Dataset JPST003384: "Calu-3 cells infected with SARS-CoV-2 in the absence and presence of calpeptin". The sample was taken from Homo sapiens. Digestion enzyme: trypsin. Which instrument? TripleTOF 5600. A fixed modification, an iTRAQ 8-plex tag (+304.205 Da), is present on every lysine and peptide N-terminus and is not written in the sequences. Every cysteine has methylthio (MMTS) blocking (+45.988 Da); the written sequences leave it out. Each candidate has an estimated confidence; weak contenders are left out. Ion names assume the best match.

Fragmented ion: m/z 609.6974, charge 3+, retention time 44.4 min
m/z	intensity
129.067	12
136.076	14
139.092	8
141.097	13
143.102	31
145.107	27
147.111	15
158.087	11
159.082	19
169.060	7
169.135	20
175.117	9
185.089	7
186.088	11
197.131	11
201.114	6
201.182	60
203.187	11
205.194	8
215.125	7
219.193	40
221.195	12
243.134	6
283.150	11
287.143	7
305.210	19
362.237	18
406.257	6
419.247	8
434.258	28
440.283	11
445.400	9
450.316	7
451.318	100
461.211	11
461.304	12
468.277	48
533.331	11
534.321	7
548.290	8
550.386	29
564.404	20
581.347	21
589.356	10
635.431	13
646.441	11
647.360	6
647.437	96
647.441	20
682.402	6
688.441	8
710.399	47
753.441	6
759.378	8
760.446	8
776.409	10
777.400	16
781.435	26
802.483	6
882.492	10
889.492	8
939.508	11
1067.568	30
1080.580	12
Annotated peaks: [(451.318, "y1"), (468.277, "b1"), (710.399, "b3"), (1067.568, "b7"), (550.386, "y2"), (781.435, "b4"), (647.441, "y3"), (305.210, "tag ion"), (136.076, "imm. Y"), (939.508, "b6"), (440.283, "a1"), (882.492, "b5"), (753.441, "a4"), (682.402, "a3")]
Candidate peptides:
1. YLEATGQLPVK [99%]
Formula: C70[13C]14H139N19[15N]2O23 | Theoretical neutral mass: 1826.0763 Da | Precursor error: -3.2 ppm | Share of listed intensity explained: 34% | Bonds covered: 9 of 10 | Measured neutral mass: 1826.070 Da